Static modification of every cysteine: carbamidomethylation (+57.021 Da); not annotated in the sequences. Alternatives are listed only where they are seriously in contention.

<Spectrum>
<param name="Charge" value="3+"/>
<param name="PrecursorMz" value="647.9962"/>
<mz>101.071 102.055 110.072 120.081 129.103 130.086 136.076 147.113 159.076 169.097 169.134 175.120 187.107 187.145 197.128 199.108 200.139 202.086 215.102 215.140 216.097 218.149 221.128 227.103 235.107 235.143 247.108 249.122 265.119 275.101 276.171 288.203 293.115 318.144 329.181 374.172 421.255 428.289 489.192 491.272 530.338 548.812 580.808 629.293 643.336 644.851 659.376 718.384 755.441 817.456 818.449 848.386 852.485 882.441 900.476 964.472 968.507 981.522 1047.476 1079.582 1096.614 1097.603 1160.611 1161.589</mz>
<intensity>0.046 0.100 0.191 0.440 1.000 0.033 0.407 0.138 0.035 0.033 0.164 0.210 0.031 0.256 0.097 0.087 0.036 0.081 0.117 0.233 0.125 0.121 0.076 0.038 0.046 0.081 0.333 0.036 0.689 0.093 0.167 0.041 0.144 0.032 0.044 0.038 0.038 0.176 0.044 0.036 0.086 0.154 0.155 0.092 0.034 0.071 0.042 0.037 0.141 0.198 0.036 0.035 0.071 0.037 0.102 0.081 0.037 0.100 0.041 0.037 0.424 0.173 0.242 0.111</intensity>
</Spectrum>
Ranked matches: {"EYVDFKPVM[+15.9949]GTELNRK": "confident, 99%"}
PTMs: oxidation on M9 | Error: +0.1 ppm | Intensity explained: 51% | Protein's organism: Neurospora crassa | Stretches of unproven order: E1-Y2, V3-D4, P7-V8, G10-T11, L13-R15
Peak assignments: 102.055 is a1, 120.081 is Imm-F, 129.103 is y1-H2O, 130.086 is y1-NH3, 136.076 is Imm-Y, 147.113 is y1, 265.119 is a2, 275.101 is b2-H2O, 293.115 is b2, 374.172 is b3-H2O, 489.192 is b4-H2O, 530.338 is y4, 580.808 is y10++, 644.851 is y11++, 659.376 is y5, 718.384 is y12++, 817.456 is y7, 964.472 is y8, 1096.614 is y10-CH4SO, 1160.611 is y10

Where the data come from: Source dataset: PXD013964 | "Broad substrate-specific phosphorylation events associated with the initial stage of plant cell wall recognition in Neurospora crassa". The sample was taken from Neurospora crassa. Recorded for this sample: strain: FGSC 2489; genotype: wild type; medium: Vogel's salts, pre-grown on 2% sucrose; treatment: D-xylose; dose: 2 mM; time: 2 minute. Enzyme: trypsin. The instrument used was Q Exactive.